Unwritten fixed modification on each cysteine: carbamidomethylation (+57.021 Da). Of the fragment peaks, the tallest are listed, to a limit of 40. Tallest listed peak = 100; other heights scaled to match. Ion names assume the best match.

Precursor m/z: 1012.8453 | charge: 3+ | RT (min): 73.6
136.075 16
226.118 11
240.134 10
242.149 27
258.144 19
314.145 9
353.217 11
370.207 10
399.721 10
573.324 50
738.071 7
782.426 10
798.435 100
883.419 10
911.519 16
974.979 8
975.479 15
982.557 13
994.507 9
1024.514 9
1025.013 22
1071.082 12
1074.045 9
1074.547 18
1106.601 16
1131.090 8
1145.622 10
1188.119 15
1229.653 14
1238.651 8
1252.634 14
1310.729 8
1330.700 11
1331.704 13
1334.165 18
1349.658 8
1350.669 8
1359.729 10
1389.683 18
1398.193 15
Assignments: 136.075 Y immonium, 242.149 b2+, 370.207 b3+, 782.426 y6+, 883.419 y16++, 975.479 y18++, 994.507 y8+, 1025.013 y19++, 1074.547 y20++, 1131.090 y21++, 1188.119 y22++, 1252.634 y23++, 1334.165 y24++, 1349.658 y12+, 1350.669 y12+ isotope, 1389.683 y25-NH3++, 1398.193 y25++
Shortlist: {"LQQYENLVVALAEN[+0.9840]TGPNSPDHQQLTR": "55%", "LQQYENLVVALAENTGPN[+0.9840]SPDHQQLTR": "25%"}

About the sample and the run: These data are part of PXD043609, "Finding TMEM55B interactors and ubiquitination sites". This sample is of Homo sapiens origin. Recorded for this sample: strain: U2OS; material: cells; genotype: overexpression of TMEM55B-GFP; extract: GFP immunoprecipitation, gel bands. Protease used: trypsin. Spectra were recorded on Orbitrap Fusion Lumos using HCD fragmentation.